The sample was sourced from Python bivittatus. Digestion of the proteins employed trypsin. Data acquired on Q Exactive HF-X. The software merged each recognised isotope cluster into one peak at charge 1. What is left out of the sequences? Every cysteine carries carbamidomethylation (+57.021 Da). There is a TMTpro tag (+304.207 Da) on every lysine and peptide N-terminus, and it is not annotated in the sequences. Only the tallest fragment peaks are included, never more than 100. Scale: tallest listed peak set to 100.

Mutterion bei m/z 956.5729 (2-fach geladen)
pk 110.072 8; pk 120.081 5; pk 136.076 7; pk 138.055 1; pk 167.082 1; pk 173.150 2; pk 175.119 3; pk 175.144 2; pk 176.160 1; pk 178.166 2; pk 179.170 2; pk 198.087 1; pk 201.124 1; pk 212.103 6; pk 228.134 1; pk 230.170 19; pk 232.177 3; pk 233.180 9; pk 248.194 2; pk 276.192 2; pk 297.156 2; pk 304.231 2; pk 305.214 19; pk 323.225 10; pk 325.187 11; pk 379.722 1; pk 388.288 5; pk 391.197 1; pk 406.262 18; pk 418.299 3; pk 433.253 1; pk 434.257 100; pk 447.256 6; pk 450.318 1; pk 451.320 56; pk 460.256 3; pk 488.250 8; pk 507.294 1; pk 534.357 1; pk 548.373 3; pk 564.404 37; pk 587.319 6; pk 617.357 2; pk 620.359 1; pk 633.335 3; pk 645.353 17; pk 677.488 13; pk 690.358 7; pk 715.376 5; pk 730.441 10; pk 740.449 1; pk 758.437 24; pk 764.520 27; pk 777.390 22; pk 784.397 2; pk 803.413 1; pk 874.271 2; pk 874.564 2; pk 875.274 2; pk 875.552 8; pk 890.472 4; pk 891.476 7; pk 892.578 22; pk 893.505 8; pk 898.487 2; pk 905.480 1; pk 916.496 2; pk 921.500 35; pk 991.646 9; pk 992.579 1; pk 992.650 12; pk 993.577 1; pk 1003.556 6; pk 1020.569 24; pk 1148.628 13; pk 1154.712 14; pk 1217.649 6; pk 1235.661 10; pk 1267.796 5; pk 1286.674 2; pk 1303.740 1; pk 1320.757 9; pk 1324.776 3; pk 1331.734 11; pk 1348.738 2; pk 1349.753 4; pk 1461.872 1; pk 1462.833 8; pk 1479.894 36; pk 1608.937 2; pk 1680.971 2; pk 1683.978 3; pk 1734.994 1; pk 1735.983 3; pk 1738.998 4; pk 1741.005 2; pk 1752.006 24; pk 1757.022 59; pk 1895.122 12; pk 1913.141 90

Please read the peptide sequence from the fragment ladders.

The neutral mass of the precursor (m/z 956.5729, 2+) is 1911.131 Da.

y ions read from the C-terminal end; the starting point is water plus a proton (19.018):
y1 451.320: +432.302 = K(+304.21)
y2 564.404: +113.084 = L/I
y3 677.488: +113.084 = L/I
y4 764.520: +87.032 = S
y5 892.578: +128.058 = Q
y6 991.646: +99.068 = V
y7 1154.712: +163.066 = Y
y8 1267.796: +113.084 = L/I
Step from the final y ion to the whole peptide (MH+): 644.34 = residues not identified by this step

For the b series, read from the N-terminus and start from a proton (1.007):
b1 434.257: +433.250 = E with the terminal +304.21
b3 645.353: +211.096 = a gap that fits N + P (order open)
b4 758.437: +113.084 = L/I
b5 921.500: +163.063 = Y
b6 1020.569: +99.069 = V
b7 1148.628: +128.059 = Q
b8 1235.661: +87.033 = S
b9 1348.738: +113.077 = L/I
Remainder from the last b ion to MH+ minus water: 545.39 = a gap that fits K(+304.21) + L/I (order open)

From these steps alone: E[gap 211.096]LYVQSLLK. L is written for L/I.

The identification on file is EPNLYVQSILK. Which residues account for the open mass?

- PN: calculated 211.096, observed 211.096
Peptide mass: 1911.133 Da (calculated).

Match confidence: 99%
Labelled peaks: 136.076 immonium Y, 201.124 int(SI), 212.103 int(PN), 228.134 int(NL), 305.214 whole tag, 325.187 int(PNL), 391.197 int(NLY), 406.262 a1, 434.257 b1, 451.320 y1, 488.250 int(PNLY), 564.404 y2, 587.319 int(PNLYV), 617.357 a3, 645.353 b3, 677.488 y3, 715.376 int(PNLYVQ), 730.441 a4, 758.437 b4, 764.520 y4, 874.564 y5-H2O, 875.552 y5-NH3, 892.578 y5, 893.505 a5, 921.500 b5, 991.646 y6, 992.579 a6, 993.577 a6 M+1, 1020.569 b6, 1148.628 b7, 1154.712 y7, 1217.649 b8-H2O, 1235.661 b8, 1267.796 y8, 1320.757 a9, 1348.738 b9, 1461.872 y10-NH3